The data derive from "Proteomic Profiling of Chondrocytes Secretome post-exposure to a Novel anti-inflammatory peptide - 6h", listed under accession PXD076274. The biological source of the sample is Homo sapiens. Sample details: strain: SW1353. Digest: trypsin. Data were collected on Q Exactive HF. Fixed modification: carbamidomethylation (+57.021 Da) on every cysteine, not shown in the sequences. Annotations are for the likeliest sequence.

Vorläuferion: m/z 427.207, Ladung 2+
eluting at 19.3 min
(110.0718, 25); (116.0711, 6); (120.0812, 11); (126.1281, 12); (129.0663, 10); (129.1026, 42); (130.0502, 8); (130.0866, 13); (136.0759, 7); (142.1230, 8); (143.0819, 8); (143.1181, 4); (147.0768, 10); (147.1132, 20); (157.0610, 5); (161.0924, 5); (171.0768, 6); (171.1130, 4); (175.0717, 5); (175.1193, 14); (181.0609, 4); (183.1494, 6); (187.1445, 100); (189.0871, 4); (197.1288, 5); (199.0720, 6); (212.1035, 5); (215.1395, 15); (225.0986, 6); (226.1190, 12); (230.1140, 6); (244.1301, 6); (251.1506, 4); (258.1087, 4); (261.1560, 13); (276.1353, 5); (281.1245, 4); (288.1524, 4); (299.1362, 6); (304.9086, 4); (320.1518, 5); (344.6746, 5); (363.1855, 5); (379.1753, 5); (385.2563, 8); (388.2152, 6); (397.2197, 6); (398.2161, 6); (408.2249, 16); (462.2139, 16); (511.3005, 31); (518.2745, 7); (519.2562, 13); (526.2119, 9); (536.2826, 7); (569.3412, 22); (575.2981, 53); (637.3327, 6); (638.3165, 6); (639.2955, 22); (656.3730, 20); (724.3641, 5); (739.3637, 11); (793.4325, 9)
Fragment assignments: 120.0812 Imm-F, 129.1026 y1-H2O, 130.0502 b1, 130.0866 y1-NH3, 147.1132 y1, 189.0871 a2, 199.0720 b2-H2O, 244.1301 y2-NH3, 261.1560 y2, 408.2249 y3, 518.2745 y4-H2O, 519.2562 y4-NH3, 536.2826 y4, 637.3327 y5, 724.3641 y6
Sequence: [Acetyl]-SSTQFNK
Probability correct: 99%
Mods: acetylation on the N-terminus; Intensity explained: 24%; From protein: Calponin-2 (CNN2, Q99439); Species: Homo sapiens; Observed mass: 852.399 Da; Order not fixed by the main ion series: none